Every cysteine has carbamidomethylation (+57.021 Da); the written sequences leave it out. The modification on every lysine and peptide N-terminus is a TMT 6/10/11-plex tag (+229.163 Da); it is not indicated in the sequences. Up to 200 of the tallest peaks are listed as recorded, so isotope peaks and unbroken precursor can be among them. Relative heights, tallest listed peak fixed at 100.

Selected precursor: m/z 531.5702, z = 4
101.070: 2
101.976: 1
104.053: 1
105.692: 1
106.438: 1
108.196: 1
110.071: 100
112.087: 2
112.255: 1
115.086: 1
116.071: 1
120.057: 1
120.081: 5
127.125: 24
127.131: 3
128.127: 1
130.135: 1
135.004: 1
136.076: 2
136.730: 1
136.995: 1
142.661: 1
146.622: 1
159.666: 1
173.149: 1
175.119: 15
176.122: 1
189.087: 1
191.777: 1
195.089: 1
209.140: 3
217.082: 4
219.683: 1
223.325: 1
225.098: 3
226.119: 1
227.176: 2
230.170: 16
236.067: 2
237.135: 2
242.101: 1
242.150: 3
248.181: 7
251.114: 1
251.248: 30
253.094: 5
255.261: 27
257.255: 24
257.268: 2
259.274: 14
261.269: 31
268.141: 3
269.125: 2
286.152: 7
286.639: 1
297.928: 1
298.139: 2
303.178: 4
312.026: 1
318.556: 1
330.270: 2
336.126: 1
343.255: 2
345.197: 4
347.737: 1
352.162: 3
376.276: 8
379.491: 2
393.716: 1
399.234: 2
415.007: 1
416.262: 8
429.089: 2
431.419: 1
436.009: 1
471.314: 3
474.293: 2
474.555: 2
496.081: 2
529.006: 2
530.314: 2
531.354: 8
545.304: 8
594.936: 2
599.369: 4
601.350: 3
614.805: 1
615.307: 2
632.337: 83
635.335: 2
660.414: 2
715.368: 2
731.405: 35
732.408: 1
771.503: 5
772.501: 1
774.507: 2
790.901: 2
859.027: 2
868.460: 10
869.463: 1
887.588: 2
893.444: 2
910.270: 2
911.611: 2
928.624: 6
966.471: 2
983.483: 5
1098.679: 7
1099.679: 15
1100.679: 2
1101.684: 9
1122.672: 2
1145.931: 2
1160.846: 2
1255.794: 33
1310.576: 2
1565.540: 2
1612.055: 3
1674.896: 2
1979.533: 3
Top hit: DKLLLVDHVSEIQR
How sure: firm, 99%
Chemical formula: C89[13C]8H165N23[15N]2O27
Calculated monoisotopic mass: 2122.2516 Da
Bonds covered: 10 of 13
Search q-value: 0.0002
Protein match: Uncharacterized protein (MGAL_10B076897, A0A8B6DI09)
Residues: 472-485
Species: Mytilus galloprovincialis
Neutral mass: 2122.252 Da
Order not shown by the fragments: K2-L4, L5-V6
Interpreted peaks:
m/z 101.070: Imm-Q
m/z 110.071: Imm-H
m/z 112.087: Imm-R-NH3
m/z 127.125: reporter ion
m/z 127.131: reporter ion
m/z 128.127: reporter ion
m/z 130.135: reporter ion
m/z 175.119: y(1)
m/z 176.122: y(1) isotope
m/z 189.087: int SE-CO
m/z 209.140: int HV-CO
m/z 217.082: int SE
m/z 225.098: int DH-CO
m/z 227.176: int LL
m/z 230.170: tag ion
m/z 237.135: int HV
m/z 242.150: int IQ
m/z 253.094: int DH
m/z 286.152: y(2)-NH3
m/z 303.178: y(2)
m/z 345.197: b(1)
m/z 352.162: int VDH
m/z 399.234: y(3)-NH3
m/z 416.262: y(3)
m/z 545.304: y(4)
m/z 615.307: y(5)-NH3
m/z 632.337: y(5)
m/z 731.405: y(6)
m/z 732.408: y(6) isotope
m/z 868.460: y(7)
m/z 869.463: y(7) isotope
m/z 928.624: b(4)
m/z 966.471: y(8)-NH3
m/z 983.483: y(8)
m/z 1255.794: b(7)

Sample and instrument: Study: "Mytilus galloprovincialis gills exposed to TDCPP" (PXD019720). Taxonomy: Mytilus galloprovincialis. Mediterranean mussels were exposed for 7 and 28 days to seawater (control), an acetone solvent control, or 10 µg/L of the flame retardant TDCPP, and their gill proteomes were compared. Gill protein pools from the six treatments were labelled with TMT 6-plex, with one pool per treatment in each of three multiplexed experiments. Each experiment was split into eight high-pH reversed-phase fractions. Sample conditions: run type: fraction series; material: gills; mixed conditions: control, solvent control (acetone) and TDCPP 10 µg/L at 7 and 28 days; extract: high pH reversed-phase peptide fraction; fraction: fraction 7. Protease used: trypsin. Data were collected on LTQ Orbitrap Elite.